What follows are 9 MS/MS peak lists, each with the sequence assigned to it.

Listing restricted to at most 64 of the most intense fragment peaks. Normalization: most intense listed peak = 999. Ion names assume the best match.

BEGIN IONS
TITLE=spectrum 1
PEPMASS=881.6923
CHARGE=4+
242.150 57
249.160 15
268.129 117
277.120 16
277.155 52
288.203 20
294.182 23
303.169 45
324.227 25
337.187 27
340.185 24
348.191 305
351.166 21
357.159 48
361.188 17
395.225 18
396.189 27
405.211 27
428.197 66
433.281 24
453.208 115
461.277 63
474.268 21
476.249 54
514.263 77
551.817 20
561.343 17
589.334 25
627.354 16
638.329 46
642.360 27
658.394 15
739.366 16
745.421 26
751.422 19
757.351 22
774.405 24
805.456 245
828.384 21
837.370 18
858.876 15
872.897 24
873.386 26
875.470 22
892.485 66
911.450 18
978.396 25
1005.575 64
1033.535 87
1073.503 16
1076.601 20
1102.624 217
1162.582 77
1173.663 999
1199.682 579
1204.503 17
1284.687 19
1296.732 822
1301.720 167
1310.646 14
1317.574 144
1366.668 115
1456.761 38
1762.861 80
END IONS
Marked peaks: 288.203 [y2 +LR], 805.456 [y7], 1005.575 [y9 +SI], 1102.624 [y10 +P], 551.817 [y10^2], 1199.682 [y11 +P], 1296.732 [y12 +P], 1456.761 [y13 +C(+57.02)], 978.396 [b8], 1204.503 [b10 +PE], 1317.574 [b11 +L], 757.351 [b13^2 +PV], 837.370 [b14^2 +C(+57.02)], 872.897 [b15^2 +A], 324.227 [int PII], 340.185 [int PEL], 357.159 [int PVC(+57.02)], 428.197 [int PVC(+57.02)A], 589.334 [int PPPSIP], 638.329 [int PVC(+57.02)API]
Call: C(+57.02)TEEGKWSPELPVC(+57.02)APIIC(+57.02)PPPSIPTFATLR
Estimated probability: 0.85
Formula: C158H247N39O46S3

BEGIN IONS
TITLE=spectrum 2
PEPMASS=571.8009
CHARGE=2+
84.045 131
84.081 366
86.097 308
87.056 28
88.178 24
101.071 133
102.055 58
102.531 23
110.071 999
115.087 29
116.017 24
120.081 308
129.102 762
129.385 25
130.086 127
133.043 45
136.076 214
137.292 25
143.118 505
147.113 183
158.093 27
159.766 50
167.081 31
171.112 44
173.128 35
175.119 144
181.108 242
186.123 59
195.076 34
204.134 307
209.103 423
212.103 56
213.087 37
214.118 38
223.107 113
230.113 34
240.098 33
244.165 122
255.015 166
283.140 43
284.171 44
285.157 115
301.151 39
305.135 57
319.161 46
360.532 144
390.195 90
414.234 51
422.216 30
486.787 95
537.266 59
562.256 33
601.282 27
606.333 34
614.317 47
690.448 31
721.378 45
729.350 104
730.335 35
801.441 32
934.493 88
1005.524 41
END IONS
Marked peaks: 147.113 [y1 +K], 204.134 [y2 +G], 319.161 [y3 +D], 390.195 [y4 +A], 537.266 [y5 +F], 721.378 [y7 +AL], 934.493 [y9 +NV], 1005.524 [y10 +A], 209.103 [b2 +HA], 422.216 [b4 +NV], 606.333 [b6 +AL], 129.102 [y1-H2O], 130.086 [y1-NH3], 186.123 [y2-H2O], 301.151 [y3-H2O], 305.135 [b3-H2O], 181.108 [a2], 143.118 [int VA-CO], 171.112 [int VA], 214.118 [int NV], 285.157 [int ANV], 84.081 [imm K-NH3], 86.097 [imm L/I], 87.056 [imm N], 110.071 [imm H], 120.081 [imm F]
Call: HANVALFADGK
Estimated probability: 0.99
Formula: C51H79N15O15

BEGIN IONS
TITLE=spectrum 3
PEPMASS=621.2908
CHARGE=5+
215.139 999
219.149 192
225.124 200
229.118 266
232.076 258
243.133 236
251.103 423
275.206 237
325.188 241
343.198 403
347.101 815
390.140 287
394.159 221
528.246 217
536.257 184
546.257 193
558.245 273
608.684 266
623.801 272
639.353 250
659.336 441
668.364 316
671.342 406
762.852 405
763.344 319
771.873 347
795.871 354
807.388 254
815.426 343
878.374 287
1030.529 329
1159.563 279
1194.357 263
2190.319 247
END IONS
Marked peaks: 275.206 [y2 +KK], 668.364 [y5 +TEY], 815.426 [y6 +F], 1030.529 [y8 +NT], 1159.563 [y9 +E], 623.801 [y10^2 +S], 762.852 [y12^2 +DY], 878.374 [y14^2 +C(+57.02)A], 243.133 [b2 +EL], 225.124 [b2-H2O], 546.257 [b5-H2O], 659.336 [b6-H2O], 215.139 [a2], 229.118 [int ID], 232.076 [int C(+57.02)A], 251.103 [int YS], 347.101 [int C(+57.02)AD], 394.159 [int TEY]
Call: ELSSFIDKGQELC(+57.02)ADYSENTFTEYKK
Estimated probability: 0.90
Formula: C136H204N32O49S

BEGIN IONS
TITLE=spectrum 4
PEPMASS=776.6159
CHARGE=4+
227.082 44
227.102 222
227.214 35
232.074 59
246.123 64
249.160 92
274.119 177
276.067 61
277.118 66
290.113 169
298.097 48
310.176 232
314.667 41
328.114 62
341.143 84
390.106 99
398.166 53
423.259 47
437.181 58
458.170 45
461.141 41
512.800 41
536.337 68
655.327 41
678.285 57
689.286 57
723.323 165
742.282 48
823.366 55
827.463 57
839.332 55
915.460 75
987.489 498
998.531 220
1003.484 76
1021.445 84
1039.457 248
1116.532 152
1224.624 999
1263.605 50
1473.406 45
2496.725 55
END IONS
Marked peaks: 310.176 [y2 +YK], 423.259 [y3 +L], 536.337 [y4 +I], 827.463 [y6 +YQ], 998.531 [y8 +NG], 1224.624 [y10 +PE], 823.366 [b7], 1039.457 [b9 +ES], 1021.445 [b9-H2O], 227.102 [int PE], 232.074 [int AC(+57.02)], 276.067 [int C(+57.02)D], 298.097 [int HC(+57.02)], 341.143 [int PEN], 390.106 [int C(+57.02)DN], 398.166 [int PENG], 461.141 [int AC(+57.02)DN], 689.286 [int PENGYQ]
Call: LPHC(+57.02)VSEESLAC(+57.02)DNPGLPENGYQILYK
Estimated probability: 0.90
Formula: C135H207N35O45S2

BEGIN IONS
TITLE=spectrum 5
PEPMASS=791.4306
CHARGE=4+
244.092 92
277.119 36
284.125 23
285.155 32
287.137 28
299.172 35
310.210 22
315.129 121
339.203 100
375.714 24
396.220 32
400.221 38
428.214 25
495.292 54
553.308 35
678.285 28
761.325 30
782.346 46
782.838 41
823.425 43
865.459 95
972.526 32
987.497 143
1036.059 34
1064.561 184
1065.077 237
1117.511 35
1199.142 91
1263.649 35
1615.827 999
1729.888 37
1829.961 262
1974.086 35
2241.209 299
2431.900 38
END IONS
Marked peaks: 553.308 [y5], 1615.827 [y13], 1829.961 [y15 +TI], 1036.059 [y18^2 +GAL], 1064.561 [y19^2 +G], 2241.209 [y20 +L], 1199.142 [y22^2 +GV], 428.214 [b5], 823.425 [b9], 400.221 [a5], 244.092 [int AGD], 284.125 [int DAP], 285.155 [int QGV], 299.172 [int LQG], 315.129 [int AGDA], 339.203 [int PLQ], 495.292 [int PLQGV]
Call: IAGDAPLQGVLGGALTIPC(+57.02)HVHYLRPPPSR
Estimated probability: 0.90
Formula: C142H228N42O38S

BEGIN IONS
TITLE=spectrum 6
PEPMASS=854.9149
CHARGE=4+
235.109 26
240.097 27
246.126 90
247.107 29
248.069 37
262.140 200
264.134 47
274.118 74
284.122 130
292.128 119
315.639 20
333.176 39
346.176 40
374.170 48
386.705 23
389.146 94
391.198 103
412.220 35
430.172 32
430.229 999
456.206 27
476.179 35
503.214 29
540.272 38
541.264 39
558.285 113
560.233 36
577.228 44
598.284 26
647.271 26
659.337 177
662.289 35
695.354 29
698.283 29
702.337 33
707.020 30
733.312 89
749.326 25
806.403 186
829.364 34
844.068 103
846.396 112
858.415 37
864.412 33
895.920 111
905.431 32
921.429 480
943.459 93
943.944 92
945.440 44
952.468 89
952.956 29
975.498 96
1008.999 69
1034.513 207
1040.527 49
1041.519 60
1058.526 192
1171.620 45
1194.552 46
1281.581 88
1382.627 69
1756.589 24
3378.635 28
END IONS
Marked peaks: 262.140 [y2 +DK], 333.176 [y3 +A], 430.229 [y4 +P], 558.285 [y5 +Q], 659.337 [y6 +T], 806.403 [y7 +F], 921.429 [y8 +D], 1034.513 [y9 +L], 1194.552 [y10 +C(+57.02)], 1281.581 [y11 +S], 1382.627 [y12 +T], 292.128 [b2 +QY], 391.198 [b3 +V], 864.412 [b8], 412.220 [y4-H2O], 540.272 [y5-H2O], 541.264 [y5-NH3], 274.118 [b2-H2O], 374.170 [b3-NH3], 503.214 [b4-NH3], 560.233 [b5-NH3], 647.271 [b6-NH3], 733.312 [b7-H2O], 846.396 [b8-H2O], 943.459 [b9-H2O], 895.920 [b16-H2O^2], 952.468 [b17-H2O^2], 952.956 [b17-NH3^2], 1008.999 [b18-H2O^2], 264.134 [a2], 248.069 [int SC(+57.02)], 284.122 [int PAD], 389.146 [int C(+57.02)LD], 476.179 [int SC(+57.02)LD], 662.289 [int PTHYY], 695.354 [int PVPTHY], 749.326 [int PTHYYS]
Call: QYVEGSSIPVPTHYYSIITSC(+57.02)LDFTQPADK
Estimated probability: 0.90
Formula: C154H230N36O50S

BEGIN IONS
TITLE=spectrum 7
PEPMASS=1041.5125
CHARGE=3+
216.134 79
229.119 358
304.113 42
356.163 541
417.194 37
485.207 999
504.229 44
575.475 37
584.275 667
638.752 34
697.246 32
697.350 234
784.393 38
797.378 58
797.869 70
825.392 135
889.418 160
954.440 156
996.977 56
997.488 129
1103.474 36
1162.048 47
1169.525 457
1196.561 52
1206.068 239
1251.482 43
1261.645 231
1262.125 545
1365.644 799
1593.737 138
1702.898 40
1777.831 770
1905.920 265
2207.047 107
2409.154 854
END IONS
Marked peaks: 825.392 [y6], 954.440 [y7 +E], 1169.525 [y9 +SQ], 1365.644 [y11 +PV], 1593.737 [y13 +PM], 797.378 [y13^2], 1777.831 [y15 +PS], 889.418 [y15^2], 1905.920 [y16 +K], 996.977 [y17^2 +S], 2207.047 [y19 +TL], 2409.154 [y21 +SD], 1196.561 [y21-NH3^2], 216.134 [int SK], 229.119 [int VE], 304.113 [int SDT]
Call: C(+57.02)IVEVISDTLSKPSPMPVSQEC(+57.02)FETLR
Estimated probability: 0.90
Formula: C134H220N34O45S3

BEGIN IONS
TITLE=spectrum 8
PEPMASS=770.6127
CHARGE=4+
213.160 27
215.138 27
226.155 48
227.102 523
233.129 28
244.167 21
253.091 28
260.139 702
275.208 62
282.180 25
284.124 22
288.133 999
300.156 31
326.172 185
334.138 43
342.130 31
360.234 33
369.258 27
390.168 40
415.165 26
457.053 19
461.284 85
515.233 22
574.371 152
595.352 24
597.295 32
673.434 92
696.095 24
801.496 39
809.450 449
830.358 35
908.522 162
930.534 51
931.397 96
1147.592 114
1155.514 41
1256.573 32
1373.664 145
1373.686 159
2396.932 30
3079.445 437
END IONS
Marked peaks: 360.234 [y3 +GKR], 461.284 [y4 +T], 574.371 [y5 +L], 673.434 [y6 +V], 801.496 [y7 +Q], 930.534 [y8 +E], 1147.592 [y10 +GC(+57.02)], 1373.686 [y12 +PE], 597.295 [y15^3 +WET], 288.133 [b2 +TW], 260.139 [a2], 3079.445 [precursor], 213.160 [int VL], 215.138 [int LT], 226.155 [int PK], 227.102 [int PE], 284.124 [int PEG], 326.172 [int PEV], 390.168 [int YPE]
Call: TWYPEVPKC(+57.02)EWETPEGC(+57.02)EQVLTGKR
Estimated probability: 0.90
Formula: C136H203N35O43S2

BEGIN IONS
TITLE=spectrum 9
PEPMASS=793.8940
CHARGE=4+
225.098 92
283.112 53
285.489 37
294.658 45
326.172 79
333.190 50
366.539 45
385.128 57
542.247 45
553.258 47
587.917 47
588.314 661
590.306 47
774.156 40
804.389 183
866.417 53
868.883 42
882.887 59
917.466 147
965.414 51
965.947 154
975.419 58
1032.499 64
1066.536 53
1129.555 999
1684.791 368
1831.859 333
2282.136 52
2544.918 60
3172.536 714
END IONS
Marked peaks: 333.190 [y2 +WK], 588.314 [y5 +PGT], 294.658 [y5^2], 804.389 [y7 +SE], 917.466 [y8 +I], 1032.499 [y9 +D], 1129.555 [y10 +P], 1066.536 [b9], 590.306 [b10^2 +I], 1684.791 [b14], 1831.859 [b15 +F], 3172.536 [precursor], 326.172 [int IPD], 542.247 [int PDISE]
Call: KKEVYM(+15.99)PSSIFQDDFVIPDISEPGTWK
Estimated probability: 0.90
Formula: C146H218N32O45S

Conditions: Taxonomy: Homo sapiens. Protease used: trypsin. The peptides were measured on Q Exactive. Fragment m/z values are singly charged equivalents where a charge could be assigned, and as recorded otherwise.